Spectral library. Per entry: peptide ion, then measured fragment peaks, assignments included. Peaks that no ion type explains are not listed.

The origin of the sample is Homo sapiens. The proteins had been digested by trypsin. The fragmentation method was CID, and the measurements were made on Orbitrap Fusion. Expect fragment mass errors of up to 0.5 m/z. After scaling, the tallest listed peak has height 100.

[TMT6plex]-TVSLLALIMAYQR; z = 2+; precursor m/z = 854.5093
630.27 [42] = b4
668.30 [31] = y5
743.42 [61] = b5
781.33 [36] = y6
814.60 [61] = b6
927.62 [71] = b7
965.73 [100] = y8
1040.74 [32] = b8
1078.68 [52] = y9
1278.88 [39] = y11
1378.00 [37] = y12
Reliability: 99%

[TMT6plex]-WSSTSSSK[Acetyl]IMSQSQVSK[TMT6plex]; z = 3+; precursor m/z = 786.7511
376.19 [15] = y1
463.33 [37] = y2
618.42 [23] = b9++
684.01 [19] = b10++
690.32 [12] = y4
727.47 [9] = b11++
777.44 [12] = y5
778.21 [13] = b5
825.48 [6] = y13-H2O++
835.08 [24] = b13++
889.97 [7] = b14-H2O++
899.23 [11] = b14++
939.57 [6] = b15-H2O++
948.69 [100] = b15++
992.26 [26] = b16++ or y7
1122.63 [7] = b8
1235.70 [8] = b9
Reliability: 99%

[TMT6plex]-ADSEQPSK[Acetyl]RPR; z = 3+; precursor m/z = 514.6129
272.36 [13] = y2
391.93 [23] = y6++
416.43 [59] = b2
455.92 [100] = y7++
503.27 [19] = b3
508.73 [27] = parent-H2O+++
563.96 [99] = y9++
621.76 [9] = y10++
632.27 [80] = b4
633.32 [12] = b4 isotope
635.98 [17] = b9++
684.34 [15] = b10++
760.60 [25] = b5
782.46 [8] = y6
Reliability: 99%